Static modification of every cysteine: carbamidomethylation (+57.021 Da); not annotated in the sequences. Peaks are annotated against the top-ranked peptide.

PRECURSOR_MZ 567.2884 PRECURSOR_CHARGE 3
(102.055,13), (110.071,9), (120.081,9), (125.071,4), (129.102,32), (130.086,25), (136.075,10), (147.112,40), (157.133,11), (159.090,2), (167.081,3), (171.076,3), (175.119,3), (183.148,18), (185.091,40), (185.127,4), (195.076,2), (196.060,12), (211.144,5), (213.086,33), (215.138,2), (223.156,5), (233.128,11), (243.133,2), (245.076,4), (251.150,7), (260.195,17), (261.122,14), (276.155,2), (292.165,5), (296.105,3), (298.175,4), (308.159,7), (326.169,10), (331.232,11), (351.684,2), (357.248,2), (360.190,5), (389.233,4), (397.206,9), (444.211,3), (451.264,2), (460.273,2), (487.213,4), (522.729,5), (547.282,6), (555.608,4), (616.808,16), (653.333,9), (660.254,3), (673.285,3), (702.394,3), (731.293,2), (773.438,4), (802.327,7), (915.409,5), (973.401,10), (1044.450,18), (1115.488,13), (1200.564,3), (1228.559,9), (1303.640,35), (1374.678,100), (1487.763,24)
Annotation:
147.11,y1 +K
260.20,y2 +L
331.23,y3 +A
460.27,y4 +E
702.39,y6 +EI
1487.76,y14
213.09,b2 +DP
129.10,y1-H2O
130.09,y1-NH3
195.08,b2-H2O
185.09,a2
102.06,immonium E
ID: DPVAAASRDDEIEALK
Confidence: 90%
Close rivals: n/a
PTMs: none; Chemical formula: C71H118N20O28; Theoretical neutral mass: 1698.8424 Da; Precursor mass error: +0.5 ppm; Backbone bonds with an ion: 6 of 15; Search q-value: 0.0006; Order not fixed by the main ion series: D1-P2, V3-D10, E11-I12

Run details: The proteins underwent trypsin digestion. These spectra were measured on Q Exactive. Peaks come from MaxQuant's processed lists, in which most multiply charged fragments are given as 1+.